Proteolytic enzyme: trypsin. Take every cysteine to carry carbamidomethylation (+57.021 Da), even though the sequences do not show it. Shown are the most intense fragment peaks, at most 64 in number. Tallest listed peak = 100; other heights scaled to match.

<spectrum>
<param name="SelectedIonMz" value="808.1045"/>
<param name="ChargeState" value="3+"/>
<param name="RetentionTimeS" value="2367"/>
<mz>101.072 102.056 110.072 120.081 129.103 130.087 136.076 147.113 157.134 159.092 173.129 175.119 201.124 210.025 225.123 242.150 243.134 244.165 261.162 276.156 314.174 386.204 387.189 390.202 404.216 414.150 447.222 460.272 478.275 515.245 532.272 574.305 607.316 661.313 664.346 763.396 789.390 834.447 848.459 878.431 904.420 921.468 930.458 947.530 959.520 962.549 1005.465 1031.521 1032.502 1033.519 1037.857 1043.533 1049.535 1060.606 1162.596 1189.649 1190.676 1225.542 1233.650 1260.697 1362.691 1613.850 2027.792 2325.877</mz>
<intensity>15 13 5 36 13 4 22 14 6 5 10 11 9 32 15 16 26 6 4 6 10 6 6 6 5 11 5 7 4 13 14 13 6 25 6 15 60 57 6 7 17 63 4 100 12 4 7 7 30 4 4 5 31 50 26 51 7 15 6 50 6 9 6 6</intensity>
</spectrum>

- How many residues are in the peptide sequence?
  The peptide has 21 residues.

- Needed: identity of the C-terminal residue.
  K = lysine.

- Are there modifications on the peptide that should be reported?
  No reportable modification.

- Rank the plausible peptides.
  VQHLEGVALIEAIQLFEQQEK
Match probability: 99%

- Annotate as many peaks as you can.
  947.530 [b9] | 921.468 [y7] | 834.447 [b8] | 1189.649 [b11] | 1260.697 [b12] | 1060.606 [b10] | 120.081 [F immonium] | 1049.535 [y8] | 1032.502 [y8-NH3] | 1162.596 [y9] | 243.134 [int. LE] | 661.313 [y5] | 242.150 [int. IQ] | 763.396 [b7] | 225.123 [int. LE-H2O] | 101.072 [Q immonium] | 532.272 [y4] | 147.113 [y1] | 102.056 [E immonium] | 515.245 [y4-NH3] | 129.103 [y1-H2O] | 1031.521 [y8-H2O] | 460.272 [b4-H2O] | 390.202 [int. LFE] | 1362.691 [y11] | 386.204 [y3-H2O] | 1233.650 [y10] | 276.156 [y2] | 607.316 [b5] | 664.346 [b6] | 387.189 [y3-NH3] | 110.072 [H immonium] | 404.216 [y3] | 478.275 [b4] | 130.087 [y1-NH3] | 261.162 [int. LF]

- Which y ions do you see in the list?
  y1, y2, y3, y4, y5, y7, y8, y9, y10 and y11.